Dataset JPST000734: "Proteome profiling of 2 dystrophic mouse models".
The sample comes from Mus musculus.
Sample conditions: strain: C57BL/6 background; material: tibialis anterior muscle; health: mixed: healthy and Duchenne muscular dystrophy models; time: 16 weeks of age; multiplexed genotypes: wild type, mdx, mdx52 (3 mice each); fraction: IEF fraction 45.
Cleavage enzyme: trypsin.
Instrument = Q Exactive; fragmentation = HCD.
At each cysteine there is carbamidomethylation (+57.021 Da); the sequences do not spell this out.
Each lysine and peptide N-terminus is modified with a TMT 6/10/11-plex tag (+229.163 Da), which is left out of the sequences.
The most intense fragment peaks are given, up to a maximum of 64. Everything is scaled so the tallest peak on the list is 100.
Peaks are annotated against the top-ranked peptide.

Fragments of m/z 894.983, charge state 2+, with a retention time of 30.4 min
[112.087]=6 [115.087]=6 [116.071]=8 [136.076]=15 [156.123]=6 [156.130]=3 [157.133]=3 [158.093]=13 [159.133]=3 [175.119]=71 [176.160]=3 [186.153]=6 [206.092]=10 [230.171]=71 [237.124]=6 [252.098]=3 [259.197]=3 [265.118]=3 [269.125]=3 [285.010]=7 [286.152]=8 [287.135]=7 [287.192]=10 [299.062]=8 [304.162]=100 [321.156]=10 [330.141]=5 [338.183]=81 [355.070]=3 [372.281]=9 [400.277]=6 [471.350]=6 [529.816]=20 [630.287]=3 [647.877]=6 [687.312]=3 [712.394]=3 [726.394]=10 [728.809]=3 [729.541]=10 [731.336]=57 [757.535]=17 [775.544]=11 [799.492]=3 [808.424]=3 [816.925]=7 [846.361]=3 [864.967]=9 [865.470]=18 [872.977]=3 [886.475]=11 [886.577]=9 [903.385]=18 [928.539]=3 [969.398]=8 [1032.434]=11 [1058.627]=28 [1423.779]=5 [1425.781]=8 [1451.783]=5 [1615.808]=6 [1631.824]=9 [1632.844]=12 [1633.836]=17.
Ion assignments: 175.119 (y1); 338.183 (y2); 630.287 (y4); 731.336 (y5); 846.361 (y6); 903.385 (y7); 1032.434 (y8); 287.192 (b1); 400.277 (b2); 757.535 (b3); 886.577 (b4); 1058.627 (b6); 529.816 (b6++); 1451.783 (b9); 726.394 (b9++); 158.093 (y1-NH3); 321.156 (y2-NH3); 259.197 (a1); 372.281 (a2); 729.541 (a3); 1423.779 (a9); 886.475 (precursor-NH3++); 237.124 (int. TY-CO); 265.118 (int. TY); 471.350 (int. LK); 112.087 (immonium R-NH3); 136.076 (immonium Y); 230.171 (tag ion)
Assignment: GLKEGDTYEYR
Est. probability: 0.99
Formula: C74[13C]8H127N17[15N]2O25 | Matched intensity: 62% | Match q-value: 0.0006 | From protein: Titin (Ttn, A2ASS6) | Residues: 18569-18579 | Organism: Mus musculus | Measured neutral mass: 1787.951 Da | Order not fixed by the main ion series: Y8-E9